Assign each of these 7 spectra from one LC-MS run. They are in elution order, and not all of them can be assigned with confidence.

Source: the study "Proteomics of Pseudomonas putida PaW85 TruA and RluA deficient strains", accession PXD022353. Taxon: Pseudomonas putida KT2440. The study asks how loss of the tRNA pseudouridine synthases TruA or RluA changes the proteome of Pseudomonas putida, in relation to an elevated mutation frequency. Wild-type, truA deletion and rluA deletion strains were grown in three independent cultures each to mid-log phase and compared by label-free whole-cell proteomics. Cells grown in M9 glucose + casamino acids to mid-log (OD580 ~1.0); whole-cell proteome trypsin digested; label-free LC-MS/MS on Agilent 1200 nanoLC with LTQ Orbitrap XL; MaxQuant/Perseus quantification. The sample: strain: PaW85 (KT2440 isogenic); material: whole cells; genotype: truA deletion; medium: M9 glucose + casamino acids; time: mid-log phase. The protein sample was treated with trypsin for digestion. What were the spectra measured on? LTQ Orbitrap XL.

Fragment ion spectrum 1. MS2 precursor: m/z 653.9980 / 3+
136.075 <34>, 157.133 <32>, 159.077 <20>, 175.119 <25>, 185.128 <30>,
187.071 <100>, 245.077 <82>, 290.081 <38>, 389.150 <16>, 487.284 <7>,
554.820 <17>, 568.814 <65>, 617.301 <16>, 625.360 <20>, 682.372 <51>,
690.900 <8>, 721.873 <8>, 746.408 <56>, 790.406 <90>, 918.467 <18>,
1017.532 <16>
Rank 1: AIQKPAHINYINQFGED at M+2 (probable)
Bonds covered: 6 of 16 | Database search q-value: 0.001 | Order not fixed by the main ion series: A1-I2, Q3-N9, F14-D17
Assigned peaks: internal-GE 187.07, y2-H2O 245.08, b10^2 568.81, b13^2 746.41, b12^2 682.37, immonium Y 136.08, a2 157.13, b2 185.13, internal-GE-CO 159.08, b11^2 625.36, b9^2 487.28

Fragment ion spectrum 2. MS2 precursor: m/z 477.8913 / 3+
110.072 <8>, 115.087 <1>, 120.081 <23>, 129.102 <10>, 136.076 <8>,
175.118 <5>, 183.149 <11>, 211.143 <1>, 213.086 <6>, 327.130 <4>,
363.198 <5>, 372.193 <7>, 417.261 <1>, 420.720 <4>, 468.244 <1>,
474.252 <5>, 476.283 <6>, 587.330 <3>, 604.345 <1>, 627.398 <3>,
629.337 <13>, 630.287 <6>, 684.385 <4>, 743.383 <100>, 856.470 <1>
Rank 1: DSYNEFAQLTSR at M+1 (probable)
Bonds covered: 4 of 11 | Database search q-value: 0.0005 | Order not fixed by the main ion series: D1-A7, T10-S11
Assigned peaks: immonium F 120.08, immonium Y 136.08, y4 476.28, y3 363.20, y1 175.12, y5 604.35

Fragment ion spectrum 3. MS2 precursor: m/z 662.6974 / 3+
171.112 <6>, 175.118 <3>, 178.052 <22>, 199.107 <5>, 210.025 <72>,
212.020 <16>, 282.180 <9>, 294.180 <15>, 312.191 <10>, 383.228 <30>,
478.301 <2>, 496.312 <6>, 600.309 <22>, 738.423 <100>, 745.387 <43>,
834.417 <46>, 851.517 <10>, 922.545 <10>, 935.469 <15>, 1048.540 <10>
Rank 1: TPLALPSGSILTPHPGEAAR at M+1 (probable)
Bonds covered: 9 of 19 | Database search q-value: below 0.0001 | Order not fixed by the main ion series: T1-P2, P6-I10, P13-H14, P15-A19
Assigned peaks: y8 834.42, y15^2 745.39, b4 383.23, y6 600.31, y9 935.47, b3-H2O 294.18, y10 1048.54, b3 312.19, internal-PLA 282.18, a2 171.11, b5 496.31, b2 199.11, y1 175.12, b5-H2O 478.30

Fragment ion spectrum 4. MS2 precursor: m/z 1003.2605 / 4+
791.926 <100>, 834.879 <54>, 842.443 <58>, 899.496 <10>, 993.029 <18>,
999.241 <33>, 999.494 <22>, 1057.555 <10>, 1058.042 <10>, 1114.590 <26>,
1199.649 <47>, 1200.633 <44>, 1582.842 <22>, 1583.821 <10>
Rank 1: YQTNQSQGASQLYQALIETSLTPTGQPDATKVAELAGK at M+2 (uncertain)
Assigned peaks: y16^2 791.93, y17^2 842.44, y12 1199.65, y16 1582.84, y20^2 993.03, y21^2 1057.56

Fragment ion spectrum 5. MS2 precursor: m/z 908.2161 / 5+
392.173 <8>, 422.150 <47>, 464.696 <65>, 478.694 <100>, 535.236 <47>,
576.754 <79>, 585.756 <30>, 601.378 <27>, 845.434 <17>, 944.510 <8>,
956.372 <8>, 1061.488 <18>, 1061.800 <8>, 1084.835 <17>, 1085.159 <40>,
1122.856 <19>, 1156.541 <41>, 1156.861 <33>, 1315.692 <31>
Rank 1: RGDHC(cam)C(cam)GLLTLASNPSFLARPDWPHGMAEDTFGTFLDGC(cam)R at M+2 (outside chance); alternatively RGDHC(cam)C(cam)GLLTLASNPSFVARPDWPHGM(ox)AEDTFGTFLDGC(cam)R (outside chance)
Assigned peaks for the first candidate: b8^2 478.69, b10-H2O^2 576.75, b7^2 422.15, b9^2 535.24, b10^2 585.76, y29^3 1084.84, b8 956.37, y3 392.17

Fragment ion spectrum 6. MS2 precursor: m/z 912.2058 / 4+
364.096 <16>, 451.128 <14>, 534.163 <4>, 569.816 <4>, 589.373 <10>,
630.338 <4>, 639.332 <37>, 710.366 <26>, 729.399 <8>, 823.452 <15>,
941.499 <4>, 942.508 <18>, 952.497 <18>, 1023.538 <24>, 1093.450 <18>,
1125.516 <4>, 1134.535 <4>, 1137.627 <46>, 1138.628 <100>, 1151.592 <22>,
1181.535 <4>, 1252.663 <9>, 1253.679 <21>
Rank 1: QFGEQASAYLSSAVHAQGSEFALLQAELAGQAHAR at M+2 (uncertain)
Assigned peaks: y6 639.33, y7 710.37, y10 1023.54, y11 1151.59, y9 952.50, y8 823.45, b22-NH3^2 1125.52

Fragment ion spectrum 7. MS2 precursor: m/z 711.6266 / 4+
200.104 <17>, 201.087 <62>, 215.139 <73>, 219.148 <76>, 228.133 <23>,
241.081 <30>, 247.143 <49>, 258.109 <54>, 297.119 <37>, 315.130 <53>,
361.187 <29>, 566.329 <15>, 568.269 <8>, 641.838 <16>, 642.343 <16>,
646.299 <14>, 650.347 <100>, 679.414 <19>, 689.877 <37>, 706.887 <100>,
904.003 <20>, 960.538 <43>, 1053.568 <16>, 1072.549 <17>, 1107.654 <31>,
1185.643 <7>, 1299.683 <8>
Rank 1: VFNMNKPGALLNIVVGGAEGTLIEEGQA at M+2 (probable)
Bonds covered: 7 of 27 | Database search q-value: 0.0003 | Order not fixed by the main ion series: V1-F2, M4-L10, V14-L22, I23-A28
Assigned peaks: b13^2 706.89, b12^2 650.35, a2 219.15, internal-TL 215.14, y2-NH3 201.09, y3-NH3 258.11, internal-EGQ 315.13, b2 247.14, internal-EGQ-H2O 297.12, b3 361.19, internal-LN 228.13, b10 1072.55, y2-H2O 200.10, b12-NH3^2 isotope 642.34, b12-NH3^2 641.84, internal-PGALLN 566.33, y6 646.30, b12 1299.68, b11 1185.64